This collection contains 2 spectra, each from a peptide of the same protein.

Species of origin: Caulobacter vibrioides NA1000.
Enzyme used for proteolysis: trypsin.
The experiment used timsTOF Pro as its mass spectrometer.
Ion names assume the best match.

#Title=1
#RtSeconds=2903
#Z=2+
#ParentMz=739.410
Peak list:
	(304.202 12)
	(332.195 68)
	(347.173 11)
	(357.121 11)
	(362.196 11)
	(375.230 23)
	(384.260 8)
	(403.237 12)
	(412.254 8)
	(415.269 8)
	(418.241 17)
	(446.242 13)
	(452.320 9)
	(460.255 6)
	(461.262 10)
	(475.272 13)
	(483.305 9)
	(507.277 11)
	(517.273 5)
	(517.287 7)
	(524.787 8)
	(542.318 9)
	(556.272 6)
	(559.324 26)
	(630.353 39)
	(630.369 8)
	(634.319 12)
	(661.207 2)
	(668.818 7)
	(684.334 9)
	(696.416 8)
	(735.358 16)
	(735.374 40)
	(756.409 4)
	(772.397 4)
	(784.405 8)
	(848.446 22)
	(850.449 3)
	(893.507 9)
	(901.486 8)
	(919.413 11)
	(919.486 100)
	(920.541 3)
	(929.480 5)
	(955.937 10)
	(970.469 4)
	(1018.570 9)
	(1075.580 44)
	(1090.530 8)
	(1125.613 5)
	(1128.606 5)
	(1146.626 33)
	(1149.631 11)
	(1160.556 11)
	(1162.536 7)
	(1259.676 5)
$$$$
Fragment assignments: a3 = 304.202, b3 = 332.195, y3 = 375.230, b4 = 403.237, b5 = 460.255, b6 = 559.324, y12²⁺ = 630.353, b7 = 630.369, y5 = 634.319, y6 = 735.374, y7 = 848.446, y8-H2O = 901.486, y8 = 919.486, y9 = 1018.570, y10 = 1075.580, y11-H2O = 1128.606, y11 = 1146.626
Top hit: AFIAGVALTQMDLK (0.99)

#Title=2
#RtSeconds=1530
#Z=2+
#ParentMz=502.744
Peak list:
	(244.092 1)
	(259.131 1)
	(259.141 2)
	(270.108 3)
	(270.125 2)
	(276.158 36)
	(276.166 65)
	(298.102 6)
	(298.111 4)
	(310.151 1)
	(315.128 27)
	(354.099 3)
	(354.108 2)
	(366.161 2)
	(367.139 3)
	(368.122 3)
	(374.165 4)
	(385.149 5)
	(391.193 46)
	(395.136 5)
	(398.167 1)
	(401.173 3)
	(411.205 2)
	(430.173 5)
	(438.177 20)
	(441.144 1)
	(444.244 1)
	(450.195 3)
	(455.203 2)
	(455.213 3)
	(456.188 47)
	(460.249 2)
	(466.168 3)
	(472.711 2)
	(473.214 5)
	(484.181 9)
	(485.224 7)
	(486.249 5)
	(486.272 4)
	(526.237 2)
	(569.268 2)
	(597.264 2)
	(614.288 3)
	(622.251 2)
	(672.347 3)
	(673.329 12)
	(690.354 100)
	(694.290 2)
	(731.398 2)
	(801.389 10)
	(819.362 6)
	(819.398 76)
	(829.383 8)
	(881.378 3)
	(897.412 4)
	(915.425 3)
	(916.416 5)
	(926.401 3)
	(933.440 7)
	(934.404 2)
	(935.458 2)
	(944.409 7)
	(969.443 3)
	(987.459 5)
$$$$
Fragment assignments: int. NE = 244.092, y2-NH3 = 259.141, y2 = 276.166, b3-NH3 = 298.102, b3 = 315.128, y3-NH3 = 374.165, y3 = 391.193, int. NEW = 430.173, b4-NH3 = 484.181, b5-NH3 = 597.264, b5 = 614.288, y5-H2O = 672.347, y5-NH3 = 673.329, y5 = 690.354, y6-H2O = 801.389, y6 = 819.398, y7-H2O = 915.425, y7-NH3 = 916.416, y7 = 933.440
Top hit: ANEWLDTR (0.99)

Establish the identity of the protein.
non-specific protein-tyrosine kinase (CCNA_00163, A0A0H3C4L4).

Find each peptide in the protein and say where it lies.
ANEWLDTR (215-222), AFIAGVALTQMDLK (703-716).

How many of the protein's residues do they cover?
22 of 739 residues covered (3%).